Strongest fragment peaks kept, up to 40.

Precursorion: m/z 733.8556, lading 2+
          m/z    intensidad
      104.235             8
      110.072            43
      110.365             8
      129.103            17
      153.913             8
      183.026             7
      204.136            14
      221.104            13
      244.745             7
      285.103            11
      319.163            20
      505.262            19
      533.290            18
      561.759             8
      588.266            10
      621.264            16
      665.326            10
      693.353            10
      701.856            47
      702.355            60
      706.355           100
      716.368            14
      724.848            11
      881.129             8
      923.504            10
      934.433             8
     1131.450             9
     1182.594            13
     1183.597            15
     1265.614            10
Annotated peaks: 204.136 (y2), 319.163 (y3), 533.290 (y5), 923.504 (y8), 1182.594 (y11), 665.326 (y12(2+)), 285.103 (b2), 129.103 (y1-18), 221.104 (b2-64), 701.856 (p-64(2+)), 724.848 (p-18(2+)), 110.072 (imm(H)), 702.355 (p-64(2+) iso1), 1183.597 (y11 iso1)
Interpretation: HM[Oxidation]GSDYKVTIDGK
Probability: 99%
Mods: oxidation on M2
Molecular formula: C62H99N17O22S
Theoretical neutral mass: 1465.6871 Da
Precursor mass error: +6.5 ppm
Backbone bonds with an ion: 6 of 12
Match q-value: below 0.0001
Taxon: Acididesulfobacillus acetoxydans
Observed mass: 1465.697 Da
Order not shown by the fragments: G3-D5, Y6-V8, T9-I10, G12-K13

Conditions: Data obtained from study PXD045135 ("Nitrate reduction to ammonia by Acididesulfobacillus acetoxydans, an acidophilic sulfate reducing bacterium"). Material from Acididesulfobacillus acetoxydans was analysed. The sample: strain: DSM 29876; material: cells; medium: anoxic basal medium with glycerol and yeast extract; time: mid-exponential phase; treatment: nitrate as electron acceptor (20 mM nitrate). The digest was prepared with trypsin. How were the spectra acquired? On Orbitrap Exploris 480, using HCD.